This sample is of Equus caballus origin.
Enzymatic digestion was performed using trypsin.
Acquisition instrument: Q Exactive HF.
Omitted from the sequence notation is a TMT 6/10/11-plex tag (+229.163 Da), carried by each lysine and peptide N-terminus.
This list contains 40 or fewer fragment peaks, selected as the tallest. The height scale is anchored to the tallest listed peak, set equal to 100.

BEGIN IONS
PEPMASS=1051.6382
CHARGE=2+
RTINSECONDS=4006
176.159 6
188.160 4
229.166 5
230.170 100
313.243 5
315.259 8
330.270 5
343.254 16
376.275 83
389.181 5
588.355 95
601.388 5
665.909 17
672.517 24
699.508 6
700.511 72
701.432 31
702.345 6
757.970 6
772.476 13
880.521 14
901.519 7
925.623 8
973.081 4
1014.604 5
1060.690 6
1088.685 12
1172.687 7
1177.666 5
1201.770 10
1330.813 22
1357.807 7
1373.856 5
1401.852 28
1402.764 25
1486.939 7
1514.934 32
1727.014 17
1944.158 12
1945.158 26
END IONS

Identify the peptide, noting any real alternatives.
LKPQYLEALPDK
Match confidence: almost certain, 99%

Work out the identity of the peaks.
230.170 is whole tag; 315.259 is a1; 343.254 is b1; 376.275 is y1; 389.181 is int(PQY); 588.355 is y3; 601.388 is b6^2; 665.909 is b7^2; 672.517 is a2; 700.511 is b2; 701.432 is y4; 702.345 is int(PQYLEA); 757.970 is b9^2; 772.476 is y5; 880.521 is y11^2; 901.519 is y6; 925.623 is b4; 1014.604 is y7; 1060.690 is a5; 1088.685 is b5; 1177.666 is y8; 1201.770 is b6; 1330.813 is b7; 1373.856 is a8; 1401.852 is b8; 1402.764 is y10; 1486.939 is a9; 1514.934 is b9; 1727.014 is b11

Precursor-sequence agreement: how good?
Referenced to the computed m/z of 1051.6451, the error is -6.5 ppm.

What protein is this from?
Glutathione S-transferase (A0A3Q2I9R9), residues 239 to 250 (other genes whose proteins hold it: 4).